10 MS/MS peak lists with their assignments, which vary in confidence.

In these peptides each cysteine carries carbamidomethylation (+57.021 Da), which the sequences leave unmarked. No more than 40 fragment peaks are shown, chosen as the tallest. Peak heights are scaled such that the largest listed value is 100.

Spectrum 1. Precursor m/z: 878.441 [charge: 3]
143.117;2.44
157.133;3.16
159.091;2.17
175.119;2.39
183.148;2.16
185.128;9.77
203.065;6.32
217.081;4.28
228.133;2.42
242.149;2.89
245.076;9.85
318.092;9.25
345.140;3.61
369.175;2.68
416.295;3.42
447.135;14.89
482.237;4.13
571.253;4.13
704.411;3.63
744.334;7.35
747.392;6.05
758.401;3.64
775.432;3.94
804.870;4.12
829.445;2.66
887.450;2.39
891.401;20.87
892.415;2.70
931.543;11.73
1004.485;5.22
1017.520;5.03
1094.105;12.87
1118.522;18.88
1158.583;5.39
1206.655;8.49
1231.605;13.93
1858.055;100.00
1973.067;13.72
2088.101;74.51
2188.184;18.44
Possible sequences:
1. SDDEVDDPAVELK(me)QFGVAPFTIAR: 0.30
2. SDDEVDDPAVE(me)LKQFGVAPFTIAR: 0.05
These differ only in where the modification sits.
Neutral mass: 2632.301 Da
Peak assignments, assuming the first:
| m/z | ion |
|---|---|
| 157.133 | int. IA-CO |
| 175.119 | y_1+ |
| 185.128 | int. IA |
| 203.065 | b_2+ |
| 217.081 | int. DE-CO |
| 228.133 | int. GVA |
| 245.076 | int. DE |
| 318.092 | b_3+ |
| 447.135 | b_4+ |
| 704.411 | y_6+ |
| 775.432 | y_7+ |
| 931.543 | y_9+ |
| 1094.105 | y_20++ |
| 1206.655 | y_11+ |
| 1858.055 | y_17+ |
| 1973.067 | y_18+ |
| 2088.101 | y_19+ |

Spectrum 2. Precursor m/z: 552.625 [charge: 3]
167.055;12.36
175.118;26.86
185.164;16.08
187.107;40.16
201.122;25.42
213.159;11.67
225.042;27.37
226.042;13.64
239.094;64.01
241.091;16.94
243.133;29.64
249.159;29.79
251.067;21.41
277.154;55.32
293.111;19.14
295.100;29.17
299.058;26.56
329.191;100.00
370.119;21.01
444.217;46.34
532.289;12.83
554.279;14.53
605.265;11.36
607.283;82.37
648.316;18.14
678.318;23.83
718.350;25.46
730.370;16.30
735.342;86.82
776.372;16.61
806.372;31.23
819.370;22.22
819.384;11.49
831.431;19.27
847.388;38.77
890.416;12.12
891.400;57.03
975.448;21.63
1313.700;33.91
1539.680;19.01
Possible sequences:
1. EVNPSLGKTPEEVTR: 0.70
Neutral mass: 1654.853 Da
Peak assignments:
| m/z | ion |
|---|---|
| 175.118 | y_1+ |
| 201.122 | a_2+ |
| 730.370 | y_6+ |
| 831.431 | y_7+ |
| 1313.700 | y_12+ |

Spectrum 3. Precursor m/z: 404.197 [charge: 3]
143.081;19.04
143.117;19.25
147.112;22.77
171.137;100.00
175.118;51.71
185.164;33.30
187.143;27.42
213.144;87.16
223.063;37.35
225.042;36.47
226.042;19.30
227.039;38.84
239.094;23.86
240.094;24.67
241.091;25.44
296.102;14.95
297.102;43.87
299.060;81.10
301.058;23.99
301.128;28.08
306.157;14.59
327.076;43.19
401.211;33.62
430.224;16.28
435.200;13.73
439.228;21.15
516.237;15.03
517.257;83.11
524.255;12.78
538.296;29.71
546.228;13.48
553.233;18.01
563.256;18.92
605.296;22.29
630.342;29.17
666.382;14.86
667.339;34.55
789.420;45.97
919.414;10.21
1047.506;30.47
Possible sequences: not identified
Neutral mass: 1209.569 Da

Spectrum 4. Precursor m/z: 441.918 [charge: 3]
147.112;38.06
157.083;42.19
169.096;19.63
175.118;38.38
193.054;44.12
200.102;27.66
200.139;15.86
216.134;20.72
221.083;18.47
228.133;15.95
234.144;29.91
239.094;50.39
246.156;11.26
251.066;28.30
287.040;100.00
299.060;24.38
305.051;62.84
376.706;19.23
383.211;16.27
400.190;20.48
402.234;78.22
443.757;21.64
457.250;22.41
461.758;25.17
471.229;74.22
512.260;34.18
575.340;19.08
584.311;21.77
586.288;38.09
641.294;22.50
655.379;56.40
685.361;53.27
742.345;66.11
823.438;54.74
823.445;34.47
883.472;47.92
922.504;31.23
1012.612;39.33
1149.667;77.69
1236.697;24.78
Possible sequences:
1. SSHLK(me)GQAVPASK: 0.80
Neutral mass: 1322.732 Da
Peak assignments:
| m/z | ion |
|---|---|
| 147.112 | y_1+ |
| 216.134 | y_2-H2O+ |
| 234.144 | y_2+ |
| 376.706 | b_7++ |
| 402.234 | y_4+ |
| 461.758 | b_9++ |
| 575.340 | y_11++ |
| 823.445 | b_8+ |
| 922.504 | b_9+ |
| 1012.612 | y_10+ |
| 1149.667 | y_11+ |
| 1236.697 | y_12+ |

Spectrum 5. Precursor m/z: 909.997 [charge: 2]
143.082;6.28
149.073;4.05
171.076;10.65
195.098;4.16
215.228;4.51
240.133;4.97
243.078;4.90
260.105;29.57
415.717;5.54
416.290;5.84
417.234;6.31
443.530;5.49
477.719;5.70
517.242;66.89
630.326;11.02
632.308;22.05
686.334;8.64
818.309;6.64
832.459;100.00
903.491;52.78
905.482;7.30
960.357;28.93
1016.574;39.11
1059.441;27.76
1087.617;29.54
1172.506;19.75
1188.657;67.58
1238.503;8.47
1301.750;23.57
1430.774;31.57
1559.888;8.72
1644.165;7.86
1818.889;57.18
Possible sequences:
1. MQKEIAALAPSMMKIR picked at isotope +1: 0.85
Neutral mass: 1817.979 Da (M+1 peak); Order not shown by the fragments: M1-Q2, A6-M13, K14-R16
Peak assignments:
| m/z | ion |
|---|---|
| 243.078 | b_2-NH3+ |
| 260.105 | b_2+ |
| 416.290 | y_3+ |
| 517.242 | b_4+ |
| 630.326 | b_5+ |
| 1188.657 | y_11+ |
| 1301.750 | y_12+ |
| 1430.774 | y_13+ |

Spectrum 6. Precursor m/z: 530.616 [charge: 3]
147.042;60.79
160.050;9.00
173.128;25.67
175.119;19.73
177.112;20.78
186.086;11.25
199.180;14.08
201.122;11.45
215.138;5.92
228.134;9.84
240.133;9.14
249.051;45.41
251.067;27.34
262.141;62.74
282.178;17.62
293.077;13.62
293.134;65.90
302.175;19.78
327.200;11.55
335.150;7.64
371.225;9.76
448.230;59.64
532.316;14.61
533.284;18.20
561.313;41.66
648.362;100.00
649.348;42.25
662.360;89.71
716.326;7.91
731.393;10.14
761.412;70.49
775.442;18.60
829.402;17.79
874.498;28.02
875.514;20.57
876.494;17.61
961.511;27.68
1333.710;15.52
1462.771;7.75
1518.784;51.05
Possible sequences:
1. AGGASDEKLISLICR: 0.99
Taxon: Homo sapiens; Neutral mass: 1588.826 Da; Order not shown by the fragments: S5-K8
Peak assignments:
| m/z | ion |
|---|---|
| 175.119 | y_1+ |
| 186.086 | b_3+ |
| 335.150 | y_2+ |
| 371.225 | int. EKL |
| 448.230 | y_3+ |
| 561.313 | y_4+ |
| 648.362 | y_5+ |
| 716.326 | b_8+ |
| 731.393 | y_13++ |
| 829.402 | b_9+ |
| 1333.710 | y_11+ |
| 1518.784 | y_14+ |

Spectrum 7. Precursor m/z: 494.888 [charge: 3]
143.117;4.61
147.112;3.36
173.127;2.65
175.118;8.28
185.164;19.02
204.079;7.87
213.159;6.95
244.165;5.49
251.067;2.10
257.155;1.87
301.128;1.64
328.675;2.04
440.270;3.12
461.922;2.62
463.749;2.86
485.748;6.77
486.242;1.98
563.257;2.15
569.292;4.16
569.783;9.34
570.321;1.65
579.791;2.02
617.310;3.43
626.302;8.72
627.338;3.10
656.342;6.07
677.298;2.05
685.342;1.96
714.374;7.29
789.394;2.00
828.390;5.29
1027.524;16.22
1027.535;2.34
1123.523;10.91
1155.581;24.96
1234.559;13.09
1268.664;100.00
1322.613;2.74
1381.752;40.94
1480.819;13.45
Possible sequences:
1. CAQGCICK(me)GASEK: 0.30
2. CAQGCICKGASE(me)K: 0.05
These differ only in where the modification sits.
Neutral mass: 1481.642 Da
Peak assignments, assuming the first:
| m/z | ion |
|---|---|
| 147.112 | y_1+ |
| 204.079 | a_2+ |
| 626.302 | y_11++ |
| 1123.523 | y_10+ |
| 1234.559 | y_11-NH3+ |
| 1322.613 | y_12+ |

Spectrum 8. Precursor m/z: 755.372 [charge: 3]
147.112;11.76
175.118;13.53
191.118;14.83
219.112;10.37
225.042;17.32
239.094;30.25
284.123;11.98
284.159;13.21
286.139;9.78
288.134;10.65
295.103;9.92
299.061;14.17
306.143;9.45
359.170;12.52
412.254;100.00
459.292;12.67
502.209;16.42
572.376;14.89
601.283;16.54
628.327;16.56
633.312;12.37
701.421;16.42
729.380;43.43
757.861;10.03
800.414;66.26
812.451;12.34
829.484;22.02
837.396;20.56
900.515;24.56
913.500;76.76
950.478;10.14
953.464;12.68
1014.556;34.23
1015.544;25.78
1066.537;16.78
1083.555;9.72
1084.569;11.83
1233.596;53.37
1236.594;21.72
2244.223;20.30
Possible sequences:
1. AFSAVDTDGN(deam)GTINAQELGAALK: 0.75
2. AFSAVDTDGNGTIN(deam)AQELGAALK: 0.10
These differ only in where the modification sits.
Taxon: Homo sapiens; Neutral mass: 2263.094 Da
Peak assignments, assuming the first:
| m/z | ion |
|---|---|
| 147.112 | y_1+ |
| 191.118 | a_2+ |
| 219.112 | b_2+ |
| 286.139 | int. AVD |
| 288.134 | b_3-H2O+ |
| 306.143 | b_3+ |
| 359.170 | b_4-H2O+ |
| 459.292 | y_5+ |
| 572.376 | y_6+ |
| 701.421 | y_7+ |
| 729.380 | y_15++ |
| 812.451 | y_8-NH3+ |
| 829.484 | y_8+ |
| 900.515 | y_9+ |
| 1014.556 | y_10+ |

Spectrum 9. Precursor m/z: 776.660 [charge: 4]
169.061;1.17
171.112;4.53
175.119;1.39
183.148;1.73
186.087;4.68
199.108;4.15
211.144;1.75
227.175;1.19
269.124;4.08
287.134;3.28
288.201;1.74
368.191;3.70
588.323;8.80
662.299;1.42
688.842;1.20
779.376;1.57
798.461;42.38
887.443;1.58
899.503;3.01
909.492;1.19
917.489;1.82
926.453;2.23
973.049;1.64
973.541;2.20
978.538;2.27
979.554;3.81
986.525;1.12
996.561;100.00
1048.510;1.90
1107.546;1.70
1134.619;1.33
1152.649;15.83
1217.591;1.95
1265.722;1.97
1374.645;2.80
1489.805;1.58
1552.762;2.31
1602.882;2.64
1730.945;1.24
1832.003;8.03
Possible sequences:
1. ESIQASRGQTVTFTCVAIGVPTPIINWR picked at isotope +2: 0.75
2. ESIQ(deam)ASRGQTVTFTCVAIGVPTPIINWR picked at isotope +1: 0.05
3. ESIQASRGQ(deam)TVTFTCVAIGVPTPIINWR picked at isotope +1: 0.05
Either deamidation, or the instrument picked a heavier isotope.
Taxon: Homo sapiens; Neutral mass: 3102.611 Da (M+2 peak)
Peak assignments, assuming the first:
| m/z | ion |
|---|---|
| 171.112 | int. VA |
| 175.119 | y_1+ |
| 183.148 | int. PI-CO |
| 186.087 | int. GQ |
| 199.108 | int. PT |
| 211.144 | int. PI |
| 227.175 | int. II |
| 269.124 | int. QAS-H2O |
| 287.134 | int. QAS |
| 588.323 | y_4+ |
| 798.461 | y_6+ |
| 899.503 | y_7+ |
| 978.538 | y_8-H2O+ |
| 996.561 | y_8+ |
| 1152.649 | y_10+ |
| 1265.722 | y_11+ |

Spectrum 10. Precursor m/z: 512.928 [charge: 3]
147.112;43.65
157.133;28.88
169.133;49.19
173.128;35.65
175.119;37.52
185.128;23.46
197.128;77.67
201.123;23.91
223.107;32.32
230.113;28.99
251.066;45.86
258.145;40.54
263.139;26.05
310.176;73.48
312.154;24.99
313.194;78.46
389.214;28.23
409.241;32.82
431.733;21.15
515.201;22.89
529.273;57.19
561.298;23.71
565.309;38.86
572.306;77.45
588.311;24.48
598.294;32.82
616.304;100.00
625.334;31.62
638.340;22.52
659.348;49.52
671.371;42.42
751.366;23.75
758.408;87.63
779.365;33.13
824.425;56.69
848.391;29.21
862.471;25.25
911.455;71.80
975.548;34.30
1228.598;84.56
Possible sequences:
1. SRK(fo)ESYSVYVYK: 0.85
Neutral mass: 1535.762 Da; Order not shown by the fragments: S1-E4
Peak assignments:
| m/z | ion |
|---|---|
| 147.112 | y_1+ |
| 310.176 | y_2+ |
| 409.241 | y_3+ |
| 529.273 | b_4+ |
| 572.306 | y_4+ |
| 588.311 | a_5+ |
| 598.294 | b_5-H2O+ |
| 616.304 | b_5+ |
| 671.371 | y_5+ |
| 751.366 | a_6+ |
| 758.408 | y_6+ |
| 779.365 | b_6+ |
| 848.391 | b_7-H2O+ |

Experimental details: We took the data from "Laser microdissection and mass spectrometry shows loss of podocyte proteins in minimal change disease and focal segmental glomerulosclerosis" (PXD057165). The sample is from Homo sapiens. Observational proteomic study comparing podocyte proteins in laser-microdissected glomeruli from kidney biopsies of adults with minimal change disease and primary focal segmental glomerulosclerosis against membranous nephropathy (proteinuric control) and time-zero kidney transplant biopsies (nonproteinuric control). Each case was processed and analysed separately by label-free LC-MS/MS. Peptides were generated by digestion with trypsin. Spectra were acquired on Q Exactive.